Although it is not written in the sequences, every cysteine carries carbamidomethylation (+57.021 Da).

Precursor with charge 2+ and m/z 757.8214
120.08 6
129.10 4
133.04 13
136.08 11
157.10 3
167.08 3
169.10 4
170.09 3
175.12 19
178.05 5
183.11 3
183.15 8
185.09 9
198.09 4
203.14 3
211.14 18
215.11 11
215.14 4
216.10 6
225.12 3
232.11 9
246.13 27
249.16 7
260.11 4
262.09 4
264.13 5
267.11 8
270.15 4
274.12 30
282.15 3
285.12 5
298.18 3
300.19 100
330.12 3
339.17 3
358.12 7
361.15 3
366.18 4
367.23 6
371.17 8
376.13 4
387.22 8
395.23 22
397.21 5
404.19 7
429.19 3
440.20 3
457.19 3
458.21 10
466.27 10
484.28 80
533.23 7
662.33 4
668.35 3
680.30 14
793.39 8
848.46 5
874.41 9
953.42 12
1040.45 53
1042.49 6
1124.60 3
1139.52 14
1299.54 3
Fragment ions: 175.12 [y1 +R]; 404.19 [y3 +ND]; 533.23 [y4 +E]; 680.30 [y5 +F]; 793.39 [y6 +L]; 953.42 [y7 +C]; 1040.45 [y8 +S]; 1139.52 [y9 +V]; 1299.54 [y10 +C]; 216.10 [b3 +GGT]; 376.13 [b4 +C]; 198.09 [b3-H2O]; 358.12 [b4-H2O]; 457.19 [b5-H2O]; 361.15 [int TCV]; 120.08 [immonium F]; 133.04 [immonium C(cam)]
Call: GGTCVSCLFENDR - 99%
Modified residues: only the fixed ones
Chemical formula: C60H95N19O23S2
Precursor error: -0.5 ppm
Cleavages seen: 9 of 12
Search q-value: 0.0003
From protein: Uncharacterized protein (BOX15_Mlig011635g2, A0A267E785)
Location: 52-64
Taxon: Macrostomum lignano
Measured neutral mass: 1513.628 Da
Order taken from the database: G1-T3, N11-D12

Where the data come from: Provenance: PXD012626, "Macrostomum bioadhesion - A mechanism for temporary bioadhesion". The sample comes from Macrostomum lignano. Recorded for this sample: strain: DV1; material: tail tissue; extract: deglycosylated. Enzyme used for proteolysis: trypsin. Instrument = Q Exactive; fragmentation = HCD.